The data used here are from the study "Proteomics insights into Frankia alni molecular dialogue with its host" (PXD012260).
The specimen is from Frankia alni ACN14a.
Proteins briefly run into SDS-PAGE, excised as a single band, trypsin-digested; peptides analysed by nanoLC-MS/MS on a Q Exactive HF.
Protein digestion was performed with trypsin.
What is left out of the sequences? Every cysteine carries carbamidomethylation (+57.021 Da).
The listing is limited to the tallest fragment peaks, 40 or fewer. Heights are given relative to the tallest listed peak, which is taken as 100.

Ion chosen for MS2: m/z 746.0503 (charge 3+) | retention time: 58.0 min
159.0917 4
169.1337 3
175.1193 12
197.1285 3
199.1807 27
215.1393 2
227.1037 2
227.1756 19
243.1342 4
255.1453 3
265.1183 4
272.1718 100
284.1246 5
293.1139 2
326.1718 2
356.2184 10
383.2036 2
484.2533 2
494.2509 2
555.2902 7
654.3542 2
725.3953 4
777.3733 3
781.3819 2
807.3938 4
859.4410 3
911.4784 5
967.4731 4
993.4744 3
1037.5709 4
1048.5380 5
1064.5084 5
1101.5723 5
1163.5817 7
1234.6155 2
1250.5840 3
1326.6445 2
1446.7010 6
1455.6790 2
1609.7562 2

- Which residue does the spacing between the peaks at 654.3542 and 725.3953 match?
  The spacing of 71.0411 matches alanine (A), whose residue mass is 71.0371.

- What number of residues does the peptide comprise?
  Residue count: 18.

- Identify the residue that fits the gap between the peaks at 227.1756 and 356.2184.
  That is a gap of 129.0428, so it matches glutamate (E) (residue mass 129.0426).

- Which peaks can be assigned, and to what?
  175.1193 y1 +R; 272.1718 y2 +P; 555.2902 y5 +PAD; 654.3542 y6 +V; 725.3953 y7 +A; 911.4784 y8 +W; 1048.5380 y9 +H; 1234.6155 y10 +W; 859.4410 y14++; 227.1756 b2 +LL; 356.2184 b3 +E; 255.1453 y2-NH3; 199.1807 a2; 169.1337 int(PV-CO); 197.1285 int(PV); 215.1393 int(LE-CO); 243.1342 int(LE); 265.1183 int(EY-CO); 284.1246 int(PAD); 293.1139 int(EY); 484.2533 int(PVWT); 494.2509 int(HWAV); 807.3938 int(PVWTWH); 159.0917 immonium W

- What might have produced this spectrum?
  LLEYPVWTWHWAVPADPR (prob. 0.98)

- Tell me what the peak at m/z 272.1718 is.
  m/z 272.1718 is y2: the last 2 residues (PR), charge 1+.

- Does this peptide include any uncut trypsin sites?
  No.

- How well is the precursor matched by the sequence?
  Theory gives m/z 746.0495; the error is then +1.1 ppm.

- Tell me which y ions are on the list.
  y1, y2, y5, y6, y7, y8, y9, y10 and y14.